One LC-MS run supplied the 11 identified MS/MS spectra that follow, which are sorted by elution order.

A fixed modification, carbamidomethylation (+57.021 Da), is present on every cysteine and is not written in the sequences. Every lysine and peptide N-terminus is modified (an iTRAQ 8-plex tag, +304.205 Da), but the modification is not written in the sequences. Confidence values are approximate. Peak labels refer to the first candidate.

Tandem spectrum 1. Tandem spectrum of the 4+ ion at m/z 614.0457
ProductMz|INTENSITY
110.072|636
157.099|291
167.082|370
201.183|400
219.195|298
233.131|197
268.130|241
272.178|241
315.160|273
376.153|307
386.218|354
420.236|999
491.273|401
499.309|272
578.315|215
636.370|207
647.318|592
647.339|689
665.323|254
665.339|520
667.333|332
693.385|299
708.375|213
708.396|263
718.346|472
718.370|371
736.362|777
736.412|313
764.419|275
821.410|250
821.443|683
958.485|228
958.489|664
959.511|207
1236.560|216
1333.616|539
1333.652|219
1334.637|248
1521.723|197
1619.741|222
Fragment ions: y2 +PR (272.178), y3 +N (386.218), y4 +I (499.309), y5 +H (636.370), y6 +G (693.385), y7 +A (764.419), y8 +G (821.443), y9 +H (958.489), y11 +YD (1236.560), y12 +P (1333.652), y12^2+ (667.333), y14 +ST (1521.723), b1 +D (420.236), b2 +A (491.273), b3 +S (578.315), b4 +S (665.339), b5 +A (736.362), b4-H2O (647.339), b5-H2O (718.370), a5 (708.396), int. PYD (376.153), imm H (110.072), y12 13C (1334.637)
Match: DASSAVPSTPYDHGAGHINPR
Confidence in the match: 0.99
Modified residues: only the fixed ones | Precursor error: -20.4 ppm | Explained intensity: 64% | Neutral mass: 2452.154 Da

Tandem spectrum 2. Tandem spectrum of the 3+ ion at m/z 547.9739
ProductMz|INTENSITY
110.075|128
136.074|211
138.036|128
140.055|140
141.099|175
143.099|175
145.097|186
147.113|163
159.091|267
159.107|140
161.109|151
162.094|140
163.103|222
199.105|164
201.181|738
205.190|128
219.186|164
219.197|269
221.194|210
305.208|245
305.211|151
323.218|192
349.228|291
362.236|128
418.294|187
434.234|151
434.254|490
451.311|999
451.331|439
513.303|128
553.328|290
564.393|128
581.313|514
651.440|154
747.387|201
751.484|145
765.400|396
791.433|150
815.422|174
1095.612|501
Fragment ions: y1 +K (451.311), y2 +L (564.393), y3 +S (651.440), b1 +E (434.254), b2 +F (581.313), b4 +PS (765.400), b4-H2O (747.387), a2 (553.328), tag ion (305.208)
Match: EFPSPESLK
Confidence in the match: 0.99
Modified residues: only the fixed ones | Precursor error: -14.4 ppm | Explained intensity: 34% | Neutral mass: 1640.900 Da

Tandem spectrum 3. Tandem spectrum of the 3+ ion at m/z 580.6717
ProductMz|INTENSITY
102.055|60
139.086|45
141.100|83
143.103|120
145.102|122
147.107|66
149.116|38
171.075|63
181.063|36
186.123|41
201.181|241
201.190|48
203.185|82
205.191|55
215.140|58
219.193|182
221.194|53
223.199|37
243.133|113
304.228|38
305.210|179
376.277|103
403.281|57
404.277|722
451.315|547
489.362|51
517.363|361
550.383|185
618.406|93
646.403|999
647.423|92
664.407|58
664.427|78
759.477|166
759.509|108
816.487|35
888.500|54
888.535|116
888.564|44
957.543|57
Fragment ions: y1 +K (451.315), y2 +V (550.383), y3 +N (664.427), b1 +V (404.277), b2 +L (517.363), b3 +E (646.403), b4 +L (759.477), b5 +E (888.535), b6-H2O (957.543), a2 (489.362), a3 (618.406), int. LE-CO (215.140), int. LE (243.133), imm E (102.055), tag ion (305.210)
Match: VLELESTNVK
Confidence in the match: 0.99
Modified residues: only the fixed ones | Precursor error: -20.5 ppm | Explained intensity: 67% | Taxon: Arachis hypogaea | Neutral mass: 1738.993 Da

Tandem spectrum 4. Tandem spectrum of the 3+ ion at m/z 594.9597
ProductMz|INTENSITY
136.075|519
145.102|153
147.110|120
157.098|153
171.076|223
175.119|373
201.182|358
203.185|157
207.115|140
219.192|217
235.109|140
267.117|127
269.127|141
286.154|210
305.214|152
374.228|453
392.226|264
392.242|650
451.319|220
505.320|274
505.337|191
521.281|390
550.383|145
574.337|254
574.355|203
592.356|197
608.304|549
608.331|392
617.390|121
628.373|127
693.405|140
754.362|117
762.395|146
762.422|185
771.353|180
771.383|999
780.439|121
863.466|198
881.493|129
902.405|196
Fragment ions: y1 +R (175.119), y3 +AQ (374.228), y4 +F (521.281), y5 +S (608.304), y6 +Y (771.383), y7 +M (902.405), b1 +S (392.242), b2 +L (505.337), b3 +S (592.356), b4 +T (693.405), b5 +S (780.439), b6 +T (881.493), y2-NH3 (286.154), y6-NH3 (754.362), b3-H2O (574.355), b5-H2O (762.422), b6-H2O (863.466), int. SF-CO (207.115), int. SF (235.109), imm Y (136.075), tag ion (305.214)
Match: SLSTSTMYSFAQR
Confidence in the match: 0.99
Modified residues: only the fixed ones | Precursor error: -19.7 ppm | Explained intensity: 62% | Neutral mass: 1781.857 Da

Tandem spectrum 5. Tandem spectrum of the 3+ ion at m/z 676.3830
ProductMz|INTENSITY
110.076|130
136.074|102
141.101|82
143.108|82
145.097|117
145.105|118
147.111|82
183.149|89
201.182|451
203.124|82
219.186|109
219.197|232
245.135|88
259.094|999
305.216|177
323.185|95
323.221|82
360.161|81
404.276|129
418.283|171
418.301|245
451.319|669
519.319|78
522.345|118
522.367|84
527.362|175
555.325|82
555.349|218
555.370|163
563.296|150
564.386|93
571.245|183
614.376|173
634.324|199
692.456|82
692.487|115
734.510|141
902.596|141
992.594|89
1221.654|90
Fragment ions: y1 +K (451.319), y2 +A (522.345), y4 +GL (692.456), y6 +PL (902.596), b1 +L (418.301), b2 +H (555.349), b8^2+ (563.296), b7-H2O (992.594), a2 (527.362), int. PGGPFD (571.245), tag ion (305.216)
Match: LHPGGPFDPLGLAK
Confidence in the match: 0.90
Modified residues: only the fixed ones | Precursor error: -27.3 ppm | Explained intensity: 33% | Neutral mass: 2026.127 Da

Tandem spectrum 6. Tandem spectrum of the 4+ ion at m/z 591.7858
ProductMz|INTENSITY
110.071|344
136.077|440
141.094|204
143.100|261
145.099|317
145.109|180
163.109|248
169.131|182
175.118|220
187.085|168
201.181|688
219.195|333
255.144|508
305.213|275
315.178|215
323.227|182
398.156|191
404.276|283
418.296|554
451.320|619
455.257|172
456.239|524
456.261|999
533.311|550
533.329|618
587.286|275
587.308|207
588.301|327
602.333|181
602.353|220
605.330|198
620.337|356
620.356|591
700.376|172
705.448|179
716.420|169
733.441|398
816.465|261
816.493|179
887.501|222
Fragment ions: y1 +R (175.118), y4 +PSP (456.261), y5 +M (587.286), y6 +I (700.376), b1 +L (418.296), b2 +D (533.329), b3 +S (620.356), b4 +L (733.441), y2-NH3 (255.144), b3-H2O (602.353), b5-H2O (816.465), b6-H2O (887.501), a4 (705.448), tag ion (305.213)
Match: LDSLTASQEDADNIMPSPR
Confidence in the match: 0.90
Modified residues: only the fixed ones | Precursor error: -18.6 ppm | Explained intensity: 42% | Neutral mass: 2363.114 Da

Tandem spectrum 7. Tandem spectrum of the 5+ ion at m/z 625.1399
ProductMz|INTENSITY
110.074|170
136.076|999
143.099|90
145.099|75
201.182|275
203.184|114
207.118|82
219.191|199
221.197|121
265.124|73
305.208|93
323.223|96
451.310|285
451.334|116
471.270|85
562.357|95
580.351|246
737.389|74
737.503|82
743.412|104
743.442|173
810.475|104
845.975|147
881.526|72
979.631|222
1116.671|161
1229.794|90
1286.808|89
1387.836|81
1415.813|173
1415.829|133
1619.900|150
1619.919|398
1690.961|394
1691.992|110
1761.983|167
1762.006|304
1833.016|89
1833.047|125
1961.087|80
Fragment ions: y1 +K (451.310), y2 +E (580.351), y3 +Y (743.412), b1 +K (737.503), b3 +LE (979.631), b4 +H (1116.671), b5 +L (1229.794), b6 +G (1286.808), b7 +E (1415.829), b9 +FG (1619.919), b9^2+ (810.475), b10 +A (1690.961), b10^2+ (845.975), b11 +A (1762.006), b11^2+ (881.526), b12 +A (1833.047), b14 +AG (1961.087), y2-H2O (562.357), a7 (1387.836), imm H (110.074), imm Y (136.076), tag ion (305.208), b10 13C (1691.992)
Match: KLEHLGEFGAAAAGAYALYEK
Confidence in the match: 0.99
Modified residues: only the fixed ones | Precursor error: -23.8 ppm | Explained intensity: 68% | Neutral mass: 3120.663 Da

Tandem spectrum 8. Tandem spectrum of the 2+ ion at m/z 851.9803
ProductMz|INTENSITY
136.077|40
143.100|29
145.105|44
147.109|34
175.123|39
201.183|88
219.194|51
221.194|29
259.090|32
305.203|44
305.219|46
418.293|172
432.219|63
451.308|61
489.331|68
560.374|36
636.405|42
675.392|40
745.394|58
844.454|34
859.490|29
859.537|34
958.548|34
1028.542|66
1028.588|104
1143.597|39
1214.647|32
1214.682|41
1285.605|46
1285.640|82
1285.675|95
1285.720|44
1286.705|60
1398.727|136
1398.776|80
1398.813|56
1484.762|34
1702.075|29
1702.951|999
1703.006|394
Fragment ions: y1 +R (175.123), y4 +GAE (432.219), y7 +LAE (745.394), y8 +V (844.454), y10 +AI (1028.588), y11 +D (1143.597), y12 +A (1214.647), y13 +A (1285.675), b1 +L (418.293), b2 +A (489.331), b3 +A (560.374), b4 +D (675.392), b6 +AI (859.537), parent (1702.951)
Match: LAADAIVLAEGAER
Confidence in the match: 0.99
Modified residues: only the fixed ones | Precursor error: -6.3 ppm | Explained intensity: 52% | Neutral mass: 1701.946 Da

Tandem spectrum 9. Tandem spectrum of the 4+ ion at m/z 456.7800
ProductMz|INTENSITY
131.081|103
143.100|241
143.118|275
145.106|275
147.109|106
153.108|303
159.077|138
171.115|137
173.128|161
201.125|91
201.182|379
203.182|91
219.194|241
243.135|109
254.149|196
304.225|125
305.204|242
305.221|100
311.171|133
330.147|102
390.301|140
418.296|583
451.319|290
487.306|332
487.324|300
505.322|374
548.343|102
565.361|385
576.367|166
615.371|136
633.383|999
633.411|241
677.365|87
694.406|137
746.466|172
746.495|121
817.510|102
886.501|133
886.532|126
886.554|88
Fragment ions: y1 +K (451.319), y2 +N (565.361), y3 +E (694.406), b1 +L (418.296), b2 +S (505.322), b3 +A (576.367), b4 +G (633.383), b5 +I (746.466), b6 +A (817.510), y2-NH3 (548.343), y3-NH3 (677.365), b2-H2O (487.324), b4-H2O (615.371), b7-H2O (886.532), a1 (390.301), int. SA-CO (131.081), int. GI-CO (143.118), int. SA (159.077), int. GI (171.115), int. SI-CO (173.128), int. SI (201.125), int. LE (243.135)
Match: LSAGIASILENK
Confidence in the match: 0.99
Modified residues: only the fixed ones | Precursor error: -3.8 ppm | Explained intensity: 60% | Neutral mass: 1823.091 Da

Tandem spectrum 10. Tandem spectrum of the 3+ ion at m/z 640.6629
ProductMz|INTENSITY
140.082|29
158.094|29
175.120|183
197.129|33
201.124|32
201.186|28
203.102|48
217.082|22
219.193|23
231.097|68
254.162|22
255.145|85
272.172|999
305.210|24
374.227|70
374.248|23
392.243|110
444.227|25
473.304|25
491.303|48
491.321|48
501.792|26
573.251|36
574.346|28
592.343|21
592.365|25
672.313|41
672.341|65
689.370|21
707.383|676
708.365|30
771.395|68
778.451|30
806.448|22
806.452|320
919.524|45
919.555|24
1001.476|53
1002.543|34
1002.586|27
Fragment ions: y1 +R (175.120), y2 +P (272.172), y4 +GD (444.227), y5 +E (573.251), y6 +V (672.341), y7 +V (771.395), y9 +TE (1001.476), b1 +S (392.243), b2 +V (491.321), b3 +T (592.365), b4 +D (707.383), b5 +V (806.452), b6 +I (919.555), y1-NH3 (158.094), y2-H2O (254.162), y2-NH3 (255.145), b2-H2O (473.304), b3-H2O (574.346), b4-H2O (689.370), b7-H2O (1002.586), int. VT (201.124), int. TE-CO (203.102), int. TD (217.082), int. TE (231.097), tag ion (305.210)
Match: SVTDVITEVVEGDPR
Confidence in the match: 0.99
Modified residues: only the fixed ones | Precursor error: -25.3 ppm | Explained intensity: 86% | Neutral mass: 1918.967 Da

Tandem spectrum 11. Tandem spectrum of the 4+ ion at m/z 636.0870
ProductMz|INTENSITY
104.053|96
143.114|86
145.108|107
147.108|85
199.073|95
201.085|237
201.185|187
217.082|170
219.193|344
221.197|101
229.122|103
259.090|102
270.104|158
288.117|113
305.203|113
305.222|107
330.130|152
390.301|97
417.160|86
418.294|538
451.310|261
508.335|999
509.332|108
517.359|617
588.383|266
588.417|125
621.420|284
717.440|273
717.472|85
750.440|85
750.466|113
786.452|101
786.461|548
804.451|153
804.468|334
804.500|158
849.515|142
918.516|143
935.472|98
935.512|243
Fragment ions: y1 +K (451.310), y2 +G (508.335), y3 +L (621.420), y4 +E (750.466), y5 +V (849.515), b1 +L (418.294), b2 +V (517.359), b3 +A (588.383), b4 +E (717.440), b5 +S (804.468), b6 +M (935.512), b5-H2O (786.461), a1 (390.301), int. ES-H2O (199.073), int. AE (201.085), int. ES (217.082), int. EE (259.090), int. AES-H2O (270.104), int. AES (288.117), int. EAE (330.130), int. SEAE (417.160), imm M (104.053), y2 13C (509.332)
Match: LVAESMVSEAEEIVELGK
Confidence in the match: 0.99
Modified residues: only the fixed ones | Precursor error: -26.7 ppm | Explained intensity: 73% | Neutral mass: 2540.319 Da

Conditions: Sample origin: Arachis hypogaea. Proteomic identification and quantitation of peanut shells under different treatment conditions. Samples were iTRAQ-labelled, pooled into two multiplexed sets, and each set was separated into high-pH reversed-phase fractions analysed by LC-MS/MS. The sample: run type: fraction series; material: shell; extract: high-pH reversed-phase peptide fraction; itraq channels: mixed treatment conditions. Proteolysis: trypsin. These spectra were measured on TripleTOF 5600.